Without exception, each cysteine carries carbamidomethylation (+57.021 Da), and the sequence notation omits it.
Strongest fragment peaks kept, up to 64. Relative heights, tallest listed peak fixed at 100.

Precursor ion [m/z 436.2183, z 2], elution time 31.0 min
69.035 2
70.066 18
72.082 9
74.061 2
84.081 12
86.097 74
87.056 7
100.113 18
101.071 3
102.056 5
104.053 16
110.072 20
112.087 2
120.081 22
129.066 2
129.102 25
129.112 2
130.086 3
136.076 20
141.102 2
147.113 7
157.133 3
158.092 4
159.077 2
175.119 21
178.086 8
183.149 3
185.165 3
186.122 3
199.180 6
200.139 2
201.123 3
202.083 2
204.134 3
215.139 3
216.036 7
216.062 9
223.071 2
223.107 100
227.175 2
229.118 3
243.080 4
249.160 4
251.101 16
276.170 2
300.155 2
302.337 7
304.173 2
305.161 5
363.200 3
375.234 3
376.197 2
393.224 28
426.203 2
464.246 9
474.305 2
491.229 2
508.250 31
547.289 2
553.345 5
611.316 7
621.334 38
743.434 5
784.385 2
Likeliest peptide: SYIDAFR (confidence 0.99)
Modifications: none
Calculated monoisotopic mass: 870.4236 Da
Precursor error: -1.7 ppm
Matched intensity: 58%
Bonds covered: 4 of 6
Precursor neutral mass: 870.422 Da
Order not fixed by the main ion series: S1-Y2, A5-F6
Labelled peaks:
ion	m/z
immonium L/I	86.097
immonium R-NH3	112.087
immonium F	120.081
immonium R	129.112
immonium Y	136.076
y1-NH3	158.092
y1	175.119
int ID-CO	201.123
a2	223.107
int ID	229.118
b2	251.101
int IDA	300.155
y2-H2O	304.173
y2-NH3	305.161
y3-NH3	376.197
y3	393.224
y4-NH3	491.229
y4	508.250
y5	621.334

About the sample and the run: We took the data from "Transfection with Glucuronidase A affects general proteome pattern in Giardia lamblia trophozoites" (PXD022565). Species sampled: Giardia duodenalis assemblage B. Experimental condition: strain: WBC6; material: trophozoites; genotype: wild type (untransfected); medium: modified TYI-S-33. The protease used was trypsin. Instrument used: Q Exactive HF. Fragmentation used: HCD.